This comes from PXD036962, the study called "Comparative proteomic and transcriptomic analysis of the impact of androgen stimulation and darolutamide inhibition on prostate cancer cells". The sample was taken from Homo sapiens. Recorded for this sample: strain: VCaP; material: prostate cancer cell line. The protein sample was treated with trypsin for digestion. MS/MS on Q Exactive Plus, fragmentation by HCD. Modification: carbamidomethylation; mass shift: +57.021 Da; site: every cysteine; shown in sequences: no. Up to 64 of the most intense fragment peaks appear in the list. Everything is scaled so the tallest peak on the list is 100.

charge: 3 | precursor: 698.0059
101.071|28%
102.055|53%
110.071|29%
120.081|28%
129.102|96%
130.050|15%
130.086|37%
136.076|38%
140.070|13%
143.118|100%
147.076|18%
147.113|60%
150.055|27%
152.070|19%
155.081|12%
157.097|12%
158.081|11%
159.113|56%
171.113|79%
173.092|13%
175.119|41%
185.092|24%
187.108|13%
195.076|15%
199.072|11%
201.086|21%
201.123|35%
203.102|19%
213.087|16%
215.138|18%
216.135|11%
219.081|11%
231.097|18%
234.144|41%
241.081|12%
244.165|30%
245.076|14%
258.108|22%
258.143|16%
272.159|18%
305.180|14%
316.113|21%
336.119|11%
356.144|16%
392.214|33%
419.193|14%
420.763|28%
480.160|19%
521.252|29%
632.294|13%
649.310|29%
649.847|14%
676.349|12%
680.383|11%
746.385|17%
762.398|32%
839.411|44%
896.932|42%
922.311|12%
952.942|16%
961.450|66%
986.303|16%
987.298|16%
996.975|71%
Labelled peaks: {"101.071": "Imm-Q", "102.055": "Imm-E", "129.102": "y1-H2O", "130.086": "y1-NH3", "143.118": "a2", "147.113": "y1", "171.113": "b2", "173.092": "internal AE-CO", "201.086": "internal AE", "203.102": "internal ET-CO", "213.087": "internal ET-H2O", "215.138": "internal TL", "216.135": "y2-H2O", "231.097": "internal ET", "234.144": "y2", "245.076": "internal ED", "258.108": "internal QE", "272.159": "a3", "305.180": "y3", "316.113": "internal AED", "392.214": "y4", "521.252": "y5", "632.294": "y6-NH3", "649.310": "y6", "746.385": "y13 2+", "762.398": "y7", "839.411": "y15 2+", "896.932": "y16 2+", "952.942": "y17-NH3 2+", "961.450": "y17 2+", "996.975": "y18 2+"}
Rank 1: VAEDGETREETLLQESASK - very strong, 99%
PTMs: none
Theoretical neutral mass: 2090.9968 Da
Precursor error: -0.4 ppm
Matched intensity: 63%
Bond coverage: 12 of 18
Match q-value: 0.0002
Protein: Protein bicaudal D homolog 1 (BICD1, Q96G01)
Protein positions: 83-101
Taxon: Homo sapiens
Order not shown by the fragments: G5-E6, T7-L12